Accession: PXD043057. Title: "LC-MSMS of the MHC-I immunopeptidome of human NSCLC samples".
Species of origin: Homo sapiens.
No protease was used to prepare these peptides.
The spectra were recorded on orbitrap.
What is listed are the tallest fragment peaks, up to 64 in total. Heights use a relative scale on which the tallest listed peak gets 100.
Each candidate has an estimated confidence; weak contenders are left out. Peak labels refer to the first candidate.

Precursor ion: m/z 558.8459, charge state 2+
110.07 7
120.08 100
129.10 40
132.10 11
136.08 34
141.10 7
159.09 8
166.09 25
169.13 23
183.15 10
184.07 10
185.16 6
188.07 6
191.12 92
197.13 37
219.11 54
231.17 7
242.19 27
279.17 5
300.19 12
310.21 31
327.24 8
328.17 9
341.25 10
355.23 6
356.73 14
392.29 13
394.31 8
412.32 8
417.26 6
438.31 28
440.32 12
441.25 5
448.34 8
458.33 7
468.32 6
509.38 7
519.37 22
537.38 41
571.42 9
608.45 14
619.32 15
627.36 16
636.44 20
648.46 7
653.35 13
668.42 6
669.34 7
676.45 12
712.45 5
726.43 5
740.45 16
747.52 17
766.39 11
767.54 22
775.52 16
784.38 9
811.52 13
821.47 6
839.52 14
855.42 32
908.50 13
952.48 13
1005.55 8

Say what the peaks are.
ion	m/z
y1 +L	132.10
y2 +V	231.17
y4 +KV	458.33
y5 +L	571.42
y7 +PV	767.54
b2 +AF	219.11
y4-H2O	440.32
a2	191.12
internal PVL	310.21
internal KVV	327.24
internal MPV	328.17
internal VLK	341.25
internal PVLK	438.31
internal MPVL	441.25
internal PVLKV	537.38
internal PVLKVV	636.44
imm(F)	120.08

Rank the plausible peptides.
AFMPVLKVVL
Assignment confidence: secure, 99%

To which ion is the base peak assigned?
The peak at m/z 120.08 belongs to imm(F), i.e. the immonium ion of phenylalanine.

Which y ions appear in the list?
y1, y2, y4, y5 and y7.

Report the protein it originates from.
Protein transport protein Sec31A (SEC31A, O94979), residues 1203 to 1212.